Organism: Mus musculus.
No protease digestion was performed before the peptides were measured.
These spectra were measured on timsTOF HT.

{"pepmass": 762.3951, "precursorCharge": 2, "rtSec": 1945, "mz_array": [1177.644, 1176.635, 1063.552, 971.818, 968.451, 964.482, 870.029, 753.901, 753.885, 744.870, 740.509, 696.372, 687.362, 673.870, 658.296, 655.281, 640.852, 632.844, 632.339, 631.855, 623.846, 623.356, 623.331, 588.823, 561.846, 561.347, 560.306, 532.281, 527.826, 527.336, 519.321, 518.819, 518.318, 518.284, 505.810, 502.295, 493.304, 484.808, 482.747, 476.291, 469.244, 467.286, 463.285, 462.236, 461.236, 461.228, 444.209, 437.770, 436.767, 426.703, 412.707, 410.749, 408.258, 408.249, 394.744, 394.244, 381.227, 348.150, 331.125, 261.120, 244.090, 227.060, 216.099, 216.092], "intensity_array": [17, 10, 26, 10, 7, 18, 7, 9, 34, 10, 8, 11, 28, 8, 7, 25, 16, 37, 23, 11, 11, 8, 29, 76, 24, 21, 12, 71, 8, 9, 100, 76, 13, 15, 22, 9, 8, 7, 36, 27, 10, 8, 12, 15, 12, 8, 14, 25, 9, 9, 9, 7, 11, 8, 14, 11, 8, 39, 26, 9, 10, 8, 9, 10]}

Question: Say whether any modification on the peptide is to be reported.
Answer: Yes, report acetylation on the N-terminus.

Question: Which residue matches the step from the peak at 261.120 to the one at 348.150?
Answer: For a gap of 87.030, the match is serine (S), with residue mass 87.032.

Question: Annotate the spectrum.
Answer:
y2+ +QN: 261.120
y3+ +S: 348.150
y4+ +L: 461.236
y5+ +V: 560.306
b5+: 655.281
b8+ +PVL: 964.482
b8++: 482.747
b9+ +V: 1063.552
b9++: 532.281
b10+ +L: 1176.635
b10++: 588.823
b11++ +S: 632.339
b12++ +Q: 696.372
y2-NH3+: 244.090
y3-NH3+: 331.125
y4-NH3+: 444.209
b11-H2O++: 623.331
b12-H2O++: 687.362
parent-NH3++: 753.885
internal SQ: 216.099

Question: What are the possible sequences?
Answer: [Acetyl]-MMGHRPVLVLSQN
Confidence: firm, 99%